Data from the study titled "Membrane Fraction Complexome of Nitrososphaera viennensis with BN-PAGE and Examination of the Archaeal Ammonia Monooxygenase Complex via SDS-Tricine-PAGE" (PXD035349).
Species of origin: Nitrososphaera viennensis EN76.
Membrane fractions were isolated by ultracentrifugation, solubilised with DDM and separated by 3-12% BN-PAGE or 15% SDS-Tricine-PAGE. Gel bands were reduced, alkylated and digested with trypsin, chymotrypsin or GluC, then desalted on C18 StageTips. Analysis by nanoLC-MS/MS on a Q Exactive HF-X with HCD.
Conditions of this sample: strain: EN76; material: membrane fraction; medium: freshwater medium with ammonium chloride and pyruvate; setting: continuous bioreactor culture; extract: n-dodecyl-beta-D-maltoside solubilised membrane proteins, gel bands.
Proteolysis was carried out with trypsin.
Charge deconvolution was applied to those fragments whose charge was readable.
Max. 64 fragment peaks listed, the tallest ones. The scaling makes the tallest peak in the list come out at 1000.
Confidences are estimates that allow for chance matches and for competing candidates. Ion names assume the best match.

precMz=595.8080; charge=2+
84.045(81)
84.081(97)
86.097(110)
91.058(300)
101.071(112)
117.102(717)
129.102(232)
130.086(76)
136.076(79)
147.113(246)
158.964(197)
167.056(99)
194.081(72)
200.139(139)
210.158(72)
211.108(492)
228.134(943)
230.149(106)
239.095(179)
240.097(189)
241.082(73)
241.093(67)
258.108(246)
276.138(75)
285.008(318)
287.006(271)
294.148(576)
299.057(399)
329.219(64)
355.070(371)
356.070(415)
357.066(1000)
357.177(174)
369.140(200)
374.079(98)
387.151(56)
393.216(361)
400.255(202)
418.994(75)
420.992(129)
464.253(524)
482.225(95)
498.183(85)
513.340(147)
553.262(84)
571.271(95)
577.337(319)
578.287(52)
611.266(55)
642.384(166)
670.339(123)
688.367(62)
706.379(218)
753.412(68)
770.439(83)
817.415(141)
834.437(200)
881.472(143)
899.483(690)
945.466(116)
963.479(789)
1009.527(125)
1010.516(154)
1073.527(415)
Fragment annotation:
m/z 147.113: y1 +K
m/z 294.148: y2 +M(+15.99)
m/z 393.216: y3 +V
m/z 464.253: y4 +A
m/z 577.337: y5 +L
m/z 706.379: y6 +E
m/z 834.437: y7 +Q
m/z 963.479: y8 +E
m/z 228.134: b2 +VQ
m/z 357.177: b3 +E
m/z 129.102: y1-H2O
m/z 130.086: y1-NH3
m/z 230.149: y2-CH4SO
m/z 276.138: y2-H2O
m/z 329.219: y3-CH4SO
m/z 400.255: y4-CH4SO
m/z 513.340: y5-CH4SO
m/z 642.384: y6-CH4SO
m/z 688.367: y6-H2O
m/z 770.439: y7-CH4SO
m/z 817.415: y7-NH3
m/z 899.483: y8-CH4SO
m/z 945.466: y8-H2O
m/z 1073.527: y9-H2O
m/z 211.108: b2-NH3
m/z 200.139: a2
m/z 240.097: internal-QE-H2O
m/z 258.108: internal-QE
m/z 369.140: internal-EQE-H2O
m/z 387.151: internal-EQE
m/z 84.045: E-H2O immonium
m/z 84.081: K-NH3 immonium
m/z 86.097: L/I immonium
m/z 101.071: Q immonium
Proposed peptides: {"VQEQELAVM(+15.99)K": 0.99}
Formula: C50H87N13O18S | Calculated mass: 1189.6013 Da | Error: +0.1 ppm | Share of listed intensity explained: 59% | Bond coverage: 8 of 9 | From protein: Uncharacterized protein (NVIE_028890, A0A060HPV5) | Residues: 40-49 | Protein's organism: Nitrososphaera viennensis | Observed mass: 1189.601 Da | Order taken from the database: V1-Q2